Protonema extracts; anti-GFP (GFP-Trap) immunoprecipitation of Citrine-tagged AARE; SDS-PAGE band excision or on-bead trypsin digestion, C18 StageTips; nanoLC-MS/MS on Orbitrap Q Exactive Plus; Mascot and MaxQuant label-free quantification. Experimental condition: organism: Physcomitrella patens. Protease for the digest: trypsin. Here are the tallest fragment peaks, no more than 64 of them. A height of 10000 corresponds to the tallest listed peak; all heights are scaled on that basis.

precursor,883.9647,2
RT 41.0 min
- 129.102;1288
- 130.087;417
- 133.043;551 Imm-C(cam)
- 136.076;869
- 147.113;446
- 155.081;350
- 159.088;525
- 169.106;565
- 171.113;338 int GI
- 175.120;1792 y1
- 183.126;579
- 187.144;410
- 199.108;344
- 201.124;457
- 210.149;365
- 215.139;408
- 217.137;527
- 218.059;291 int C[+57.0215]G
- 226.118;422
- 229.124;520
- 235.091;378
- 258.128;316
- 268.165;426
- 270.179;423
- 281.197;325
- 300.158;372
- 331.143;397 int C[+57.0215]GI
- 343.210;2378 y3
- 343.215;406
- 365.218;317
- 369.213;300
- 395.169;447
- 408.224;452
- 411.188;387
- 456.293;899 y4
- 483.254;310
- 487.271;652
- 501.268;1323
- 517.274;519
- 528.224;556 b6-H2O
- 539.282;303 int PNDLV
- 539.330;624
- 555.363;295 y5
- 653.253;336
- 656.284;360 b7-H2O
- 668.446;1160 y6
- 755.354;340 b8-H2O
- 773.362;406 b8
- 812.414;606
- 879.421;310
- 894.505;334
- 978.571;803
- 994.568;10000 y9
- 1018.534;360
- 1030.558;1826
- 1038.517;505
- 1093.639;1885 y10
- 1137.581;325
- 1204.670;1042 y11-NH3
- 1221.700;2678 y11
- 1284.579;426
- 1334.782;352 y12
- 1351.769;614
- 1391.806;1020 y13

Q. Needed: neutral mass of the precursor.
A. (m/z − 1.00728) × 2 = 1765.915 Da.

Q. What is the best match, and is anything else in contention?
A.
#1 GSAC[+57.0215]GIQVPNDLVIPAR | firm, 99%

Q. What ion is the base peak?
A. For m/z 994.568, the assignment is y9: the last 9 residues (PNDLVIPAR), charge 1+.

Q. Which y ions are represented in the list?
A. y1, y3, y4, y5, y6, y9, y10, y11, y12 and y13.